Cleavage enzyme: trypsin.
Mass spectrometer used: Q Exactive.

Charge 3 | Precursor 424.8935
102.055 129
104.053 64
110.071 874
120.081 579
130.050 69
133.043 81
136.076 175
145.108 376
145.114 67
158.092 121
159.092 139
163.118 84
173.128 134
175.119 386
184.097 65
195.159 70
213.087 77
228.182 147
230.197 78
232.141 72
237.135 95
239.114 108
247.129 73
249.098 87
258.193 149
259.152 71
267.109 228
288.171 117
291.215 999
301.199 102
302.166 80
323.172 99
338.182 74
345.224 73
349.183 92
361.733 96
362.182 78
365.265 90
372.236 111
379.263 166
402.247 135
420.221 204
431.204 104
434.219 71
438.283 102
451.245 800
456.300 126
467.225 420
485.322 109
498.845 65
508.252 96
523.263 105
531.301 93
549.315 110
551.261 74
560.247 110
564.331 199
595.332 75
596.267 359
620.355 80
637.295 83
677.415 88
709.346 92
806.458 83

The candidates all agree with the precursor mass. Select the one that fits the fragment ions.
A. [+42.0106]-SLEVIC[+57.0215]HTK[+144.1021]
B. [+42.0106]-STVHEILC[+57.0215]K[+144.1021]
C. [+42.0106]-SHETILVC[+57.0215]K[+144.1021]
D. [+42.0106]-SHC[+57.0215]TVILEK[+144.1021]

B
b and y ions matched: 2 for A, 9 for B, 5 for C and 3 for D.

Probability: 0.99
Ions assigned: 291.215 y1 | 451.245 y2 | 564.331 y3 | 677.415 y4 | 806.458 y5 | 130.050 b1 | 467.225 b4 | 596.267 b5 | 709.346 b6 | 434.219 y2-NH3 | 213.087 b2-H2O | 102.055 a1 | 237.135 internal VH | 239.114 internal HE-CO | 249.098 internal HE-H2O | 267.109 internal HE | 338.182 internal TVH | 110.071 imm H | 133.043 imm C(cam) | 145.108 intact tag